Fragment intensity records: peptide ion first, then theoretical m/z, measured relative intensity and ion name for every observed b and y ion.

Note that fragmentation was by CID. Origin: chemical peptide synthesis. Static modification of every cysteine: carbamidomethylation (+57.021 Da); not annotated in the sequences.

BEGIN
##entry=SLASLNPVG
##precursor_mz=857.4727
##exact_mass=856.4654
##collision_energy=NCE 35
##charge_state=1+
272.160;14% [y(3)]
359.193;4% [b(4)]
386.203;48% [y(4)]
472.277;9% [b(5)]
499.287;5% [y(5)]
586.320;100% [y(6)]
657.357;26% [y(7)]
683.372;9% [b(7)]
782.441;43% [b(8)]
END

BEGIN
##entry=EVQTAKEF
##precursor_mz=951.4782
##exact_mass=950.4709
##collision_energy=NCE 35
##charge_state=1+
295.129;3% [y(2)]
423.224;15% [y(3)]
494.261;4% [y(4)]
529.262;32% [b(5)]
595.309;12% [y(5)]
723.367;7% [y(6)]
786.399;100% [b(7)]
822.436;14% [y(7)]
END

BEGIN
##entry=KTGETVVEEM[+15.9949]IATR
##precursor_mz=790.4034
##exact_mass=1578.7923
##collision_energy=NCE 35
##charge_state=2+
347.204;15% [y(3)]
416.214;8% [b(4)]
460.288;8% [y(4)]
607.323;15% [y(5)]
616.330;38% [b(6)]
715.398;31% [b(7)]
726.356;38% [y(13)^2+]
736.366;46% [y(6)]
844.441;23% [b(8)]
865.408;69% [y(7)]
964.477;100% [y(8)]
973.484;15% [b(9)]
1063.545;31% [y(9)]
1164.593;38% [y(10)]
1350.657;31% [y(12)]
1451.705;31% [y(13)]
END

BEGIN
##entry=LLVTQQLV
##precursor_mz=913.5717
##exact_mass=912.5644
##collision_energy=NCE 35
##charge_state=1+
326.244;1% [b(3)]
359.229;3% [y(3)]
427.292;2% [b(4)]
487.287;3% [y(4)]
555.350;11% [b(5)]
588.335;14% [y(5)]
683.409;41% [b(6)]
687.404;7% [y(6)]
796.493;100% [b(7)]
END

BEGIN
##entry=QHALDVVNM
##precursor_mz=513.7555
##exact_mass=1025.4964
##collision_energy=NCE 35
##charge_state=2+
150.058;6% [y(1)]
264.101;58% [y(2)]
363.170;20% [y(3)]
382.208;12% [b(7)^2+]
439.230;88% [b(8)^2+]
450.246;8% [b(4)]
462.238;6% [y(4)]
565.273;4% [b(5)]
577.265;4% [y(5)]
664.341;36% [b(6)]
761.386;4% [y(7)]
763.410;100% [b(7)]
877.453;26% [b(8)]
END

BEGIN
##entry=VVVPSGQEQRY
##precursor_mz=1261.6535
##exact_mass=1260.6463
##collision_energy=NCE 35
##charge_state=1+
466.241;41% [y(3)]
482.297;4% [b(5)]
539.319;3% [b(6)]
595.283;4% [y(4)]
667.377;4% [b(7)]
723.342;12% [y(5)]
780.363;17% [y(6)]
796.420;5% [b(8)]
867.396;4% [y(7)]
924.479;5% [b(9)]
964.448;44% [y(8)]
1063.517;23% [y(9)]
1080.580;100% [b(10)]
1162.585;5% [y(10)]
END

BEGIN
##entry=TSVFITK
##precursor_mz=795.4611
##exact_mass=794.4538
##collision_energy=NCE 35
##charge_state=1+
248.160;25% [y(2)]
288.155;24% [b(3)]
361.245;60% [y(3)]
435.224;100% [b(4)]
508.313;97% [y(4)]
548.308;57% [b(5)]
607.381;53% [y(5)]
649.356;41% [b(6)]
694.413;14% [y(6)]
END